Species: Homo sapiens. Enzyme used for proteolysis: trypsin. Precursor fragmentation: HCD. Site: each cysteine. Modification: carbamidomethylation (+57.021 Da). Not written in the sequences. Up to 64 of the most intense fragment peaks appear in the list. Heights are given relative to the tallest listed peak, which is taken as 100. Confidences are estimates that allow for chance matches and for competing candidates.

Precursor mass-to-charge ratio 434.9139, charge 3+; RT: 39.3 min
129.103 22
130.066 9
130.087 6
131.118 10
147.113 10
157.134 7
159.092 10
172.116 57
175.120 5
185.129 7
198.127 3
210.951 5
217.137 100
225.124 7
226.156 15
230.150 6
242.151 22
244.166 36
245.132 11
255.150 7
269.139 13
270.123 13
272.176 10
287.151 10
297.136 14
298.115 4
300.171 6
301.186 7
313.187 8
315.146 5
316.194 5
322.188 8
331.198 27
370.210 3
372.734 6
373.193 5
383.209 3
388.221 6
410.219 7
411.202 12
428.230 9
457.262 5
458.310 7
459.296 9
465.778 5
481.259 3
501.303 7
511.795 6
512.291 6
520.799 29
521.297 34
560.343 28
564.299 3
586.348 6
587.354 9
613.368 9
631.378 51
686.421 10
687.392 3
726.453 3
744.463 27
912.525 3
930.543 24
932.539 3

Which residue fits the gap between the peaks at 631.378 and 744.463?
The two peaks differ by 113.085; this matches leucine or isoleucine (L/I), residue mass 113.084.

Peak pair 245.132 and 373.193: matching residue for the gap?
The observed gap, 128.061, agrees with the residue mass of glutamine (Q), 128.059.

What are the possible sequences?
MLQWLATKSPK (confident, 99%)

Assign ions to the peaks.
129.103 y1-H2O
130.087 y1-NH3
147.113 y1
157.134 internal LA-CO
159.092 immonium W
185.129 internal LA
217.137 a2
226.156 y2-H2O
230.150 y4++
242.151 internal LQ
244.166 y2
245.132 b2
272.176 internal WL-CO
287.151 internal QW-CO
300.171 internal WL
301.186 internal ATK
313.187 y3-H2O
315.146 internal QW
316.194 y6++
331.198 y3
372.734 y7++
373.193 b3
388.221 internal ATKS
428.230 internal LQW
457.262 y8-NH3++
459.296 y4
465.778 y8++
520.799 y9-H2O++
521.297 y9-H2O++ isotope
560.343 y5
586.348 y10++
613.368 y6-H2O
631.378 y6
726.453 y7-H2O
744.463 y7
912.525 y8-H2O
930.543 y8

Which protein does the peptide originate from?
Abasic site processing protein HMCES (HMCES, Q96FZ2), residues 287 to 297.

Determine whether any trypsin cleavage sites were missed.
No cut occurred after K8, so the count is 1.

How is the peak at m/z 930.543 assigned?
The ion at m/z 930.543 is y8, corresponding to the last 8 residues (WLATKSPK), charge 1+.

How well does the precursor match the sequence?
Since the calculated m/z is 434.9128, the error works out to +2.5 ppm.